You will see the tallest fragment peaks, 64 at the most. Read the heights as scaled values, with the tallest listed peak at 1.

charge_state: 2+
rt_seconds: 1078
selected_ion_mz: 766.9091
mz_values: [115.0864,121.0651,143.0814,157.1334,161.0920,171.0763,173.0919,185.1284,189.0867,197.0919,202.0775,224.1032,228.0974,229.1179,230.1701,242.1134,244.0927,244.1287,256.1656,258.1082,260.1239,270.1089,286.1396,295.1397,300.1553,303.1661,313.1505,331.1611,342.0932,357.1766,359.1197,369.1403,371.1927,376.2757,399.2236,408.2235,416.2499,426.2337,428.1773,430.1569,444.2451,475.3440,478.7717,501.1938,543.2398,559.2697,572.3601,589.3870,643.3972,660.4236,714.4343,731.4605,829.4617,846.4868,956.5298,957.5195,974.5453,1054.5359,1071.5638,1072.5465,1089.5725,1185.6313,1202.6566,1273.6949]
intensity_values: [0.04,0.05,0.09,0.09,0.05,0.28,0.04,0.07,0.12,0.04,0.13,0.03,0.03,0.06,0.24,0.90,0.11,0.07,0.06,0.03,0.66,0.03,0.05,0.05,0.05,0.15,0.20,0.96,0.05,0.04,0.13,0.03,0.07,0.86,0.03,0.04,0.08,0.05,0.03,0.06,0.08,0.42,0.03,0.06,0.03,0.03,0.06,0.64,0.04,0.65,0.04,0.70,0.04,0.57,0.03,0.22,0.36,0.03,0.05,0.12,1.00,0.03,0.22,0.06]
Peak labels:
115.0864  internal AA-CO
143.0814  internal AA
157.1334  internal AI-CO
161.0920  a(2)
171.0763  b(2)-H2O
173.0919  internal TA
185.1284  internal AI
189.0867  b(2)
229.1179  internal ID
230.1701  intact tag
242.1134  b(3)-H2O
244.0927  internal DQ
244.1287  internal TAA
256.1656  internal AAI
258.1082  internal DAA
260.1239  b(3)
300.1553  internal AID
303.1661  a(4)
313.1505  b(4)-H2O
331.1611  b(4)
357.1766  internal IDQ
359.1197  internal DQD
371.1927  internal AAID
376.2757  y(1)
416.2499  a(5)
426.2337  b(5)-H2O
430.1569  internal DQDA
444.2451  b(5)
475.3440  y(2)
478.7717  y(7)-H2O²⁺
559.2697  b(6)
572.3601  y(3)-NH3
589.3870  y(3)
643.3972  y(4)-NH3
660.4236  y(4)
714.4343  y(5)-NH3
731.4605  y(5)
829.4617  y(6)-NH3
846.4868  y(6)
956.5298  y(7)-H2O
957.5195  y(7)-NH3
974.5453  y(7)
1071.5638  y(8)-H2O
1072.5465  y(8)-NH3
1089.5725  y(8)
1185.6313  y(9)-NH3
1202.6566  y(9)
1273.6949  y(10)
Plausible peptides:
1. STAAIDQDAANVK(+229.16)	0.99
PTMs: a TMT 6/10/11-plex tag on K13
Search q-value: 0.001
From protein: S9 family peptidase (EU348_13910, A0A411DPE0)
Neutral mass: 1531.804 Da
Order taken from the database: S1-T2

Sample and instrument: Species of origin: Chryseobacterium sp. P567. Experimental condition: strain: WX1; material: cells; time: 24 h; medium: doxycycline degradation medium. Enzyme: trypsin. Spectra were acquired by HCD fragmentation; the instrument was Orbitrap Exploris 480.